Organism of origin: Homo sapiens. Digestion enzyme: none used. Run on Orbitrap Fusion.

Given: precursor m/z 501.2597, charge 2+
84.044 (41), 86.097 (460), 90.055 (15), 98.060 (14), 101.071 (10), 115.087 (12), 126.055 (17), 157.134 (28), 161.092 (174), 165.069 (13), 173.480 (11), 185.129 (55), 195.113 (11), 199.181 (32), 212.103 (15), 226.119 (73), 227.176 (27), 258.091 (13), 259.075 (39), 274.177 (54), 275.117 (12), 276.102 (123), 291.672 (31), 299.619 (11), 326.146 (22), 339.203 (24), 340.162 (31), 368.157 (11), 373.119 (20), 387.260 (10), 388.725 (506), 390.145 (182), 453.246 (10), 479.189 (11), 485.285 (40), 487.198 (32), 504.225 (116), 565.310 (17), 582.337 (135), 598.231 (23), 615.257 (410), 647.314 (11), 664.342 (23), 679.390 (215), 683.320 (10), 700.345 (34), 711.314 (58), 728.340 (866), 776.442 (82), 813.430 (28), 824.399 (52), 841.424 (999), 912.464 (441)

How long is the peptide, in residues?
Number of residues: 9.

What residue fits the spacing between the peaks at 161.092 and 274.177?
With a residue mass of 113.084, leucine or isoleucine (L/I) matches the gap of 113.085.

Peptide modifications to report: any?
Yes, report oxidation on M1.

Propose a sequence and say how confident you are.
#1 M[+15.9949]QNPQILAA	99%

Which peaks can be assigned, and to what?
- y1, 90.055
- y2, 161.092
- y3, 274.177
- y4, 387.260
- b2, 276.102
- b3, 390.145
- b4, 487.198
- b5, 615.257
- b6, 728.340
- b7, 841.424
- b8, 912.464
- b2-CH4SO, 212.103
- b2-H2O, 258.091
- b2-NH3, 259.075
- b3-CH4SO, 326.146
- b3-NH3, 373.119
- b5-NH3, 598.231
- b6-CH4SO, 664.342
- b6-NH3, 711.314
- b7-NH3, 824.399
- a6, 700.345
- a7, 813.430
- LA-CO internal, 157.134
- LA internal, 185.129
- IL-CO internal, 199.181
- PQ internal, 226.119
- IL internal, 227.176
- PQI internal, 339.203
- QNP internal, 340.162
- NPQI internal, 453.246
- Imm-Q-NH3, 84.044
- Imm-L/I, 86.097
- Imm-Q, 101.071

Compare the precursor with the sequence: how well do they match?
Calc. m/z 501.2579, error +3.7 ppm.